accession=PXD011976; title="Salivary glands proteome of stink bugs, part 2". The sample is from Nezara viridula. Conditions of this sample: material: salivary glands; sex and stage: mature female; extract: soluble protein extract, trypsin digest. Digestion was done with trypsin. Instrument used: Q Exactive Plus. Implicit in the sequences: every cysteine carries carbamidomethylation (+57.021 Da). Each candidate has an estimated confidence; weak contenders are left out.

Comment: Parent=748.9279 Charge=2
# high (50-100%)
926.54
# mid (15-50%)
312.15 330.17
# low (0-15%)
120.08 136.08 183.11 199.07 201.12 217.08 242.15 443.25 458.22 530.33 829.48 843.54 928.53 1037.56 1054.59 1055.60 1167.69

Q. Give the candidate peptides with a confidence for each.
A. LSELQPWLEILR [0.99]

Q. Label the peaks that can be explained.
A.
* 926.54 = y7+
* 330.17 = b3+
* 312.15 = b3-H2O+
* 1054.59 = y8+
* 443.25 = b4+
* 242.15 = int. LQ
* 1037.56 = y8-NH3+
* 183.11 = b2-H2O+
* 458.22 = int. SELQ
* 1167.69 = y9+
* 829.48 = y6+
* 201.12 = b2+
* 217.08 = int. SE
* 530.33 = y4+
* 199.07 = int. SE-H2O

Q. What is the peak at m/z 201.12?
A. The ion b2+ accounts for m/z 201.12: the first 2 residues (LS), charge 1+.